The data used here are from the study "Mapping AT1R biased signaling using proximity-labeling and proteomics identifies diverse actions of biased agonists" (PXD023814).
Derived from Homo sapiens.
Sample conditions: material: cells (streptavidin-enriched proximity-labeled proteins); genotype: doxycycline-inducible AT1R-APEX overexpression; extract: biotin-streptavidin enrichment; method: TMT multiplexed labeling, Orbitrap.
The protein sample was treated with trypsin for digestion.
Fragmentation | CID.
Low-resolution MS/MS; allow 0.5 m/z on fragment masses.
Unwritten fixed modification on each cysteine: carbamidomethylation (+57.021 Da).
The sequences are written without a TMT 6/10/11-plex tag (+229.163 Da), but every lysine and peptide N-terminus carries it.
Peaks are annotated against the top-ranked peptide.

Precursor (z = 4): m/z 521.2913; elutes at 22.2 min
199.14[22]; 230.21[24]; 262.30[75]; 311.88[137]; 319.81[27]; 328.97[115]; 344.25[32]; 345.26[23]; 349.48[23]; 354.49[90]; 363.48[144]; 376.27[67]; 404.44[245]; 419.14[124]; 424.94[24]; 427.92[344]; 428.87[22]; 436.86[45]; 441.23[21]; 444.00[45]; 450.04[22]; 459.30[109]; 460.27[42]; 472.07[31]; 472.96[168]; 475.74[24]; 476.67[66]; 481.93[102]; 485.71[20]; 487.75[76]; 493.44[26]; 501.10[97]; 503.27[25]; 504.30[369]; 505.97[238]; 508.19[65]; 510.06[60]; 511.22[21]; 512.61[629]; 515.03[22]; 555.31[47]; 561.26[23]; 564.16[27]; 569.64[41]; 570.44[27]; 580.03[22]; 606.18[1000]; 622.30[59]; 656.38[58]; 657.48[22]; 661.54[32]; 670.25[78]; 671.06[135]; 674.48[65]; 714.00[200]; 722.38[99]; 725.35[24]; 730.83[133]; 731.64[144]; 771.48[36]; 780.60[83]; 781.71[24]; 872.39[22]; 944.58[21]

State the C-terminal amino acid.
Lysine (K).

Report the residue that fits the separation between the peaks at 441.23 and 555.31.
Subtraction gives 114.08, which matches the residue mass of asparagine (N) (114.04).

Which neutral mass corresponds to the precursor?
Computed: 2081.136 Da. Method: (m/z − 1.00728) × 4.

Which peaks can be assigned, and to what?
y3++ (311.88), b4++ (328.97), b1+ (344.25), y1+ (376.27), y8+++ (404.44), b2+ (441.23), b3+ (555.31), y8++ (606.18), y3+ (622.30), b4+ (656.38), b4+ 13C (657.48), b10++ (674.48), y10++ (714.00), b11-NH3++ or b11-H2O++ (722.38), b5-H2O+ (725.35), b11++ (730.83), b12++ (780.60), b6+ (872.39)

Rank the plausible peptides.
NPNTSEPQHLLVM(+15.99)K (confident, 99%)